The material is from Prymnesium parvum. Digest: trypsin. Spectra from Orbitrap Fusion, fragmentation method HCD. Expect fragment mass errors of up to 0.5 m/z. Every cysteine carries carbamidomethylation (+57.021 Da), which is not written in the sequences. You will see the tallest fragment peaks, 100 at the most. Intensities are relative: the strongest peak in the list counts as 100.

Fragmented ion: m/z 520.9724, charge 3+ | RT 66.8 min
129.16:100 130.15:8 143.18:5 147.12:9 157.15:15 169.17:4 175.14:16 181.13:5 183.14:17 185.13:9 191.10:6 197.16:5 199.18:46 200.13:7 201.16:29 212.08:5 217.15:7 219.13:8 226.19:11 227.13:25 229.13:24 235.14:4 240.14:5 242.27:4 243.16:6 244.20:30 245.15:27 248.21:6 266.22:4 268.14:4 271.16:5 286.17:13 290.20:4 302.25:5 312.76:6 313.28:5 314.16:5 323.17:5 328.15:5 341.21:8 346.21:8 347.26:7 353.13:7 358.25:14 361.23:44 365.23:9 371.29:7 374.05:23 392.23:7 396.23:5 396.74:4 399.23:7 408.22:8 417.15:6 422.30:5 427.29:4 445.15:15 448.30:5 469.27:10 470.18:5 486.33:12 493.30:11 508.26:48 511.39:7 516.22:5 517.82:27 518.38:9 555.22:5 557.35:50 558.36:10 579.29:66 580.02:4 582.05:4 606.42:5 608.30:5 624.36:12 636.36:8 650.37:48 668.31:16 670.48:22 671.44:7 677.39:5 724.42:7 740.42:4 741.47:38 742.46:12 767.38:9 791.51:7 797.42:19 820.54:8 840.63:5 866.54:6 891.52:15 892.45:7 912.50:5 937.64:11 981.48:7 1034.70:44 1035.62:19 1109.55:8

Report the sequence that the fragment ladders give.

Precursor: m/z 520.9724; charge: 3+; neutral mass: 1559.895 Da.

Take water plus a proton (19.018) as the start and read the y series from the C-terminus:
y1 147.12: +128.10 = K/Q
y2 244.20: +97.08 = P
y3 358.25: +114.05 = N
y4 486.33: +128.08 = K/Q
y5 557.35: +71.02 = A
y6 670.48: +113.13 = L/I
y7 741.47: +70.99 = A
y8 840.63: +99.16 = V
y9 937.64: +97.01 = P
y10 1034.70: +97.06 = P
Last y -> MH+ (whole peptide): 526.20 = an unread stretch

b ladder, read from the N-terminal end, beginning with a proton (1.007):
b2 229.13: +228.12 = possibly D + L/I, or E + V, or M + P, or N + N (order not shown)
b3 286.17: +57.04 = G
b4 399.23: +113.06 = L/I
b6 624.36: +225.13 = possibly K/Q + P (order not shown)
b8 820.54: +196.18 = possibly P + V (order not shown)
b9 891.52: +70.98 = A

Between the cleavages of b 399.23 and y 1034.70, by the precursor mass: 127.98 = K/Q

That gives {228.12}GL(K/Q)PPVALA(K/Q)NP(K/Q); these steps do not settle the rest. L is written for L/I.

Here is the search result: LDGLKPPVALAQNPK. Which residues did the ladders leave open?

LD accounts for the 228.12 gap (calc. 228.111).
Total: 1559.904 Da calculated, 1559.895 Da from the precursor.

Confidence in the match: firm
Fragment assignments:
ion	m/z
y1-H2O	129.16
y1	147.12
a2	201.16
y2-H2O	226.19
y2-NH3	227.13
b2	229.13
y2	244.20
b3-H2O	268.14
b3	286.17
b6(2+)	312.76
y3-NH3	341.21
y3	358.25
b7(2+)	361.23
b4	399.23
y13(3+)	445.15
y9(2+) or y4-NH3	469.27
y4	486.33
y10(2+)	517.82
y5	557.35
y5 M+1	558.36
y11(2+)	582.05
b6-H2O	606.42
b6	624.36
b13-H2O(2+)	650.37
y6	670.48
y6 M+1	671.44
y7	741.47
y7 M+1	742.46
b8	820.54
y8	840.63
b9	891.52
b9 M+1	892.45
y9	937.64
y10	1034.70
y10 M+1	1035.62